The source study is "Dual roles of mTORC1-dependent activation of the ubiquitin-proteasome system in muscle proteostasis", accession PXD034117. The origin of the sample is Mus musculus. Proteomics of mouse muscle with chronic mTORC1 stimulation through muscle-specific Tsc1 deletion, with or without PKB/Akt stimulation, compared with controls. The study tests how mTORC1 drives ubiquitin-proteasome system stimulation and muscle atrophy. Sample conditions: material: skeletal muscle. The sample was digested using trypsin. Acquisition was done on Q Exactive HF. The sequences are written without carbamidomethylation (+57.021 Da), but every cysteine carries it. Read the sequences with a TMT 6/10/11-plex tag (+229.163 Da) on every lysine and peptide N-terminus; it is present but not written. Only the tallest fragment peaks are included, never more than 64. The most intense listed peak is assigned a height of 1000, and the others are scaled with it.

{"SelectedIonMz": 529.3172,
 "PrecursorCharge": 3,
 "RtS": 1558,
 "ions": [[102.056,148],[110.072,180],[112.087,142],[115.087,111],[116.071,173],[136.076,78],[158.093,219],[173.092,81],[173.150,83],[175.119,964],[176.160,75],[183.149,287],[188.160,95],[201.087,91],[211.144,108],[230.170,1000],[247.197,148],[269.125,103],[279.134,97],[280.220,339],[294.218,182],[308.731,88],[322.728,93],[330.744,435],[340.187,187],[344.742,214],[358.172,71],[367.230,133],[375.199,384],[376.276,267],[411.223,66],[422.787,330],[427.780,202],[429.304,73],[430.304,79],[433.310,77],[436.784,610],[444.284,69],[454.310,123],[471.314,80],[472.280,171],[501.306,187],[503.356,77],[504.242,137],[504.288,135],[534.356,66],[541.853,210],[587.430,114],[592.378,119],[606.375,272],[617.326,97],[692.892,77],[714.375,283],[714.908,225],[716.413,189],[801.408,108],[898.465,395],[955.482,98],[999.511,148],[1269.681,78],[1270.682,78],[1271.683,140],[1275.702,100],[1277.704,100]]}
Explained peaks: y1 +R = 175.119, y3 +AE = 375.199, y4 +E = 504.242, y5 +I = 617.326, y6 +P = 714.375, y7 +S = 801.408, y8 +P = 898.465, y9 +T = 999.511, b1 +K = 587.430, b1++ = 294.218, b2++ +T = 344.742, b4++ +PS = 436.784, b6++ +PI = 541.853, b7++ +E = 606.375, y1-NH3 = 158.093, y3-NH3 = 358.172, b4-H2O++ = 427.780, int(PIE) = 340.187, int(PIEA) = 411.223, immonium E = 102.056, immonium R-NH3 = 112.087, tag ion = 230.170
Candidates:
1) KTPSPIEAER (prob. 0.99)
Mods: only the fixed ones
Elemental formula: C64[13C]8H122N16[15N]2O21
Cleavages seen: 8 of 9
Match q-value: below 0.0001
Organism: Mus musculus
Residues whose order the peaks leave open: A8-E9